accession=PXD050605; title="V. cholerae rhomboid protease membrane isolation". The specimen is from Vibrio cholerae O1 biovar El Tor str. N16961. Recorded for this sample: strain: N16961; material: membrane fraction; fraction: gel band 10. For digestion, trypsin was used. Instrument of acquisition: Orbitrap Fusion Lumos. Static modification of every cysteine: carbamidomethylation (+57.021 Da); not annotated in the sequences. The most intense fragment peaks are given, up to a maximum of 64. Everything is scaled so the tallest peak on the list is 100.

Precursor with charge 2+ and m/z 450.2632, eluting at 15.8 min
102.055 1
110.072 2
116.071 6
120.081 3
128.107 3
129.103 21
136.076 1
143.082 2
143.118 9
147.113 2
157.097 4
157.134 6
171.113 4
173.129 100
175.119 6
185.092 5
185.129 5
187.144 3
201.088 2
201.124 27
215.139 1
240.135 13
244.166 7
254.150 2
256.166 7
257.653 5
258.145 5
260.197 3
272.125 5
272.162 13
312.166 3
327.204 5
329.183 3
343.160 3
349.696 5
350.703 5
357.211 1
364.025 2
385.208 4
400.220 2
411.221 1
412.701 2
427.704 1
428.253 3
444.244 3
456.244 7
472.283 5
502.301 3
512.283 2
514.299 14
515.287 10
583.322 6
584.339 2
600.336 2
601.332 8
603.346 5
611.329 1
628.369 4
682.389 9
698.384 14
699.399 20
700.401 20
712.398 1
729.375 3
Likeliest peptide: SIALAAEKP (0.99)
Mods: none
Molecular formula: C40H70N10O13
Monoisotopic mass: 898.5124 Da
Precursor error: -0.6 ppm
Explained intensity: 53%
Bond coverage: 6 of 8
Source protein: Biopolymer transport protein exbD2 (exbD2, Q9ZHV9)
Order not shown by the fragments: S1-I2, A6-E7
Ion assignments: 102.055 -> Imm-E | 116.071 -> y1 | 143.082 -> internal AA | 157.134 -> internal IA-CO | 173.129 -> a2 | 185.129 -> internal IA | 201.088 -> internal AE | 201.124 -> b2 | 244.166 -> y2 | 254.150 -> b3-H2O | 256.166 -> internal ALA | 258.145 -> y5²⁺ | 272.125 -> internal AAE | 272.162 -> b3 | 327.204 -> internal ALAA | 329.183 -> internal AEK | 385.208 -> internal LAAE | 400.220 -> internal AAEK | 444.244 -> y4 | 515.287 -> y5 | 628.369 -> y6 | 699.399 -> y7